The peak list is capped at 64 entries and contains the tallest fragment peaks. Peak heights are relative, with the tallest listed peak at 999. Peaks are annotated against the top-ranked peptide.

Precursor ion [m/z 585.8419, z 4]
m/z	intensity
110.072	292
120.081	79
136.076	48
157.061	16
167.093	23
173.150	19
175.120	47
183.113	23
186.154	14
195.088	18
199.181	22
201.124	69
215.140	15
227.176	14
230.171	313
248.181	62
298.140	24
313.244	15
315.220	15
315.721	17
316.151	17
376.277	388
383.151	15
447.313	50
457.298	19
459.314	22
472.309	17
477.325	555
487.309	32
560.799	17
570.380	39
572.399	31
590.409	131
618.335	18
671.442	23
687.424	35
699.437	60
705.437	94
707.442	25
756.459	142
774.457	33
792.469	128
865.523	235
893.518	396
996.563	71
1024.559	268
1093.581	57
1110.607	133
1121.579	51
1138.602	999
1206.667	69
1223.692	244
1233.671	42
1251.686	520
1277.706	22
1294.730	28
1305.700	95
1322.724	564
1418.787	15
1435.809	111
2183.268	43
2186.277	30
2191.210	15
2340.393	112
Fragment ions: 110.072 is H immonium; 167.093 is internal GH-CO; 183.113 is internal LS-H2O; 195.088 is internal GH; 199.181 is internal LL-CO; 201.124 is internal LS; 215.140 is internal LT; 227.176 is internal LL; 230.171 is intact tag; 298.140 is internal LSD-H2O; 316.151 is internal LSD; 376.277 is y1; 383.151 is internal HMN; 459.314 is y2-H2O; 472.309 is b2; 477.325 is y2; 560.799 is b9-H2O++; 572.399 is y3-H2O; 590.409 is y3; 671.442 is a5; 687.424 is y4-H2O; 699.437 is b5; 705.437 is y4; 756.459 is b6; 774.457 is y5-H2O; 792.469 is y5; 865.523 is a7; 893.518 is b7; 996.563 is a8; 1024.559 is b8; 1110.607 is a9; 1121.579 is b9-NH3; 1138.602 is b9; 1223.692 is a10; 1233.671 is b10-H2O; 1251.686 is b10; 1294.730 is a11; 1305.700 is b11-NH3; 1322.724 is b11; 1418.787 is b12-NH3; 1435.809 is b12
Interpretation: K(+229.16)NGGLGHMNIALLSDLTK(+229.16)
P(correct): 0.85
Runners-up: (+229.16)-KNGGLGHMNIALLSDLTK(+229.16) (confidence 0.10)
Modified residues: a TMT 6/10/11-plex tag on K1 and a TMT 6/10/11-plex tag on K18
Mass error: -0.7 ppm
Backbone bonds with an ion: 14 of 17
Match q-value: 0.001
Protein's organism: Homo sapiens
Neutral mass: 2339.338 Da

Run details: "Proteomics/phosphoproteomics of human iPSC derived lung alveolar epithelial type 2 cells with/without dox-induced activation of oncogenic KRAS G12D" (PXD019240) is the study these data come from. The specimen is from Homo sapiens. Sample conditions: strain: iPSC line with NKX2-1 GFP and SFTPC tdTomato reporters; material: iPSC-derived alveolar epithelial type 2 cells; genotype: doxycycline-inducible KRAS G12D in AAVS1; extract: whole proteome; tmt mix: doxycycline vs vehicle. Proteins were cut into peptides with trypsin. The instrument was Q Exactive HF-X. Charge deconvolution was applied to those fragments whose charge was readable.